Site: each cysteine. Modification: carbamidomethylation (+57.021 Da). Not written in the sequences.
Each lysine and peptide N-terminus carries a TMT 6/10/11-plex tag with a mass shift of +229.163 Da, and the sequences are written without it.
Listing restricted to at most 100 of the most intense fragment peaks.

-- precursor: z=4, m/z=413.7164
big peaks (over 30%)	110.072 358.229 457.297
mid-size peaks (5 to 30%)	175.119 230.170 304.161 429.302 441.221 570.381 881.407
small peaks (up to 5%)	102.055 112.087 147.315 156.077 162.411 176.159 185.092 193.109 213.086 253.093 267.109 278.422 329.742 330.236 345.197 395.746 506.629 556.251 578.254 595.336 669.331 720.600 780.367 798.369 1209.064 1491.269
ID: QVIHM[+15.9949]ELDHER
ID confidence: confident
Modified residues: oxidation on M5
Formula: C67[13C]4H115N20[15N]O22S
Calculated monoisotopic mass: 1650.8351 Da
Precursor error: +0.9 ppm
Intensity explained: 90%
Species: Homo sapiens
Precursor neutral mass: 1650.836 Da
Peptide ends: one end was not made by the enzyme
Order not shown by the fragments: H4-M5
Peak labels: {"175.119": "y1", "304.161": "y2", "441.221": "y3", "556.251": "y4", "669.331": "y5", "798.369": "y6", "358.229": "b1", "457.297": "b2", "570.381": "b3", "780.367": "y6-H2O", "881.407": "y7-CH4SO", "330.236": "a1", "429.302": "a2", "253.093": "int(DH)", "267.109": "int(HE)", "102.055": "E immonium", "110.072": "H immonium", "112.087": "R-NH3 immonium", "230.170": "whole tag"}

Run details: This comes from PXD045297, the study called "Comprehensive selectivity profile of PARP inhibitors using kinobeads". The sample material stems from Homo sapiens. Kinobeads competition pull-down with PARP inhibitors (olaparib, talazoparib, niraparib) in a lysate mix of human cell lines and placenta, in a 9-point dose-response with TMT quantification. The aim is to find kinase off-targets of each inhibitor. Sample conditions: material: lysate mix of HEK293, K-562, HepG2 cells and placenta; method: kinobeads pull-down, TMT labelled. The proteins were cleaved with trypsin.